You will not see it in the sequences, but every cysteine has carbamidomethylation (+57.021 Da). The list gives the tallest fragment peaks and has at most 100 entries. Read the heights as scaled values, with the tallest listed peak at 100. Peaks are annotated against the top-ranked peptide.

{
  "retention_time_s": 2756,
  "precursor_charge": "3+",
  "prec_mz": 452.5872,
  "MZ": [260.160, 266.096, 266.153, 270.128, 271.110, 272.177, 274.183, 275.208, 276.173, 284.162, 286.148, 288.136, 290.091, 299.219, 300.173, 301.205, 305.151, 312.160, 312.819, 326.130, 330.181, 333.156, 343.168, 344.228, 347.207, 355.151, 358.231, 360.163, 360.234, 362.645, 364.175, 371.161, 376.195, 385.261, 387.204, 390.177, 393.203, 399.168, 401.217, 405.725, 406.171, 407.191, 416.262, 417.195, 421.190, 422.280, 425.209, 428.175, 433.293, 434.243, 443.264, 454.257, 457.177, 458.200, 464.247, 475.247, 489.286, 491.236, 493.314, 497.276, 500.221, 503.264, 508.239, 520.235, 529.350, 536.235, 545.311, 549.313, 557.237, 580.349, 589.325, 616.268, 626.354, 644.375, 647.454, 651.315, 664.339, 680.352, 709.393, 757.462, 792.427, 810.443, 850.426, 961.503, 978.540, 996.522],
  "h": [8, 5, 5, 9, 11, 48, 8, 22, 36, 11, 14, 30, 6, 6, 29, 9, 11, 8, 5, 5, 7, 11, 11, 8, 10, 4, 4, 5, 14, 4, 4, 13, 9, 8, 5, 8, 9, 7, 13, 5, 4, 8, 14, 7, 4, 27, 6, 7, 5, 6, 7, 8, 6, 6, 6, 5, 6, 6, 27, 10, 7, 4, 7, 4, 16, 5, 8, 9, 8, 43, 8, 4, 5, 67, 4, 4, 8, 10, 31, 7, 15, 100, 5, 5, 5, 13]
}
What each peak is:
y2 275.208
y3 422.280
y4 493.314
y5 580.349
y6 709.393
y7 810.443
y7++ 405.725
y8 996.522
b3 360.234
y7-H2O 792.427
internal-SAFK 434.243
Ranking:
  FVIWTESAFKK (confidence 99%)
Theoretical neutral mass: 1354.7285 Da
Share of listed intensity explained: 30%
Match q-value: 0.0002

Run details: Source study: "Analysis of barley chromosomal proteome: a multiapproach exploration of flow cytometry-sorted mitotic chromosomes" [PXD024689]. Sample from Hordeum vulgare. Formaldehyde-fixed flow-sorted chromosomes were decrosslinked by heat, DNA digested by nuclease, proteins digested with trypsin in-gel or in-solution, peptides fractionated by SCX or reversed-phase microgradient, then nanoLC-MS/MS on a maXis UHR-Q-TOF, top-5 data-dependent CID. Digestion was done with trypsin. For these measurements the instrument was maXis.